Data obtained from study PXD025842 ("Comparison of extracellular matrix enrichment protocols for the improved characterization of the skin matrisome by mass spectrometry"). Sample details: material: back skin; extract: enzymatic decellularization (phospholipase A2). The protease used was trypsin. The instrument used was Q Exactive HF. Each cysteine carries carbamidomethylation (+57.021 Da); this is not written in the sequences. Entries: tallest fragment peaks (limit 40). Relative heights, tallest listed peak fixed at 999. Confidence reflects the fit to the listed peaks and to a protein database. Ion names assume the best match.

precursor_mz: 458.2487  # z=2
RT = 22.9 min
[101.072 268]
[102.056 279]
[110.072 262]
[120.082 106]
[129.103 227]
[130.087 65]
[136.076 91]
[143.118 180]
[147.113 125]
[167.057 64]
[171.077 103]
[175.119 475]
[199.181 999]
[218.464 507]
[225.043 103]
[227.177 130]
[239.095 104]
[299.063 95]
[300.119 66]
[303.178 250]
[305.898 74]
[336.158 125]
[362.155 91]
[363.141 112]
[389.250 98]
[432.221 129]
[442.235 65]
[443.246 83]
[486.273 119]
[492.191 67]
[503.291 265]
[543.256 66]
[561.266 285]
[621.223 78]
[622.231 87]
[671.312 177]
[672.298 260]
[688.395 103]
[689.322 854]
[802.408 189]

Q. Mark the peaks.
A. 175.12 y1; 303.18 y2; 432.22 y3; 561.27 y4; 689.32 y5; 802.41 y6; 227.18 b2; 543.26 y4-H2O; 671.31 y5-H2O; 672.30 y5-NH3; 336.16 y5-H2O++; 199.18 a2; 101.07 immonium Q; 102.06 immonium E

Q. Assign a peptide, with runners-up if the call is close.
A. LLQEEQR, 0.99

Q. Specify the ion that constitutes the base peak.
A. That peak, m/z 199.181, is a2: the first 2 residues (LL), charge 1+, minus CO.

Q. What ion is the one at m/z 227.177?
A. At m/z 227.177 the ion is b2, which denotes the first 2 residues (LL), charge 1+.